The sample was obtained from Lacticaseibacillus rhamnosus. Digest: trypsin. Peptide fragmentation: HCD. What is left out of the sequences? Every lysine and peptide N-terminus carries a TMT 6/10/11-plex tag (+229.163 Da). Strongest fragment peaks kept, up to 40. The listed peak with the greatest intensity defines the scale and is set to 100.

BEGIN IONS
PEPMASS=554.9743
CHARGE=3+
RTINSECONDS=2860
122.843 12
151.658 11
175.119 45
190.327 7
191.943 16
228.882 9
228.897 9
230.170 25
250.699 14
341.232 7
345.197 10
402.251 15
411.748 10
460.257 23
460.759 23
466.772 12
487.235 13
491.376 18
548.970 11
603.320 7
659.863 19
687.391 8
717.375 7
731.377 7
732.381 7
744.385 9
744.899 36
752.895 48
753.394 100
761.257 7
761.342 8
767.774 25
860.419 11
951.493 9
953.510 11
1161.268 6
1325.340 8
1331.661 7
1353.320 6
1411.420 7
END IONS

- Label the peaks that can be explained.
  175.12 [y1+], 402.25 [y5++], 466.77 [y6++], 603.32 [y9++], 659.86 [y10++], 345.20 [b1+], 731.38 [b5+], 860.42 [b6+], 687.39 [b9++], 744.90 [b10++], 548.97 [precursor-H2O+++], 230.17 [whole tag]

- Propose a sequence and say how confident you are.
  DLGSEEVKGDR
Match confidence: 99%
Runners-up: none in contention

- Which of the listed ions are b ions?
  b1, b5, b6, b9 and b10.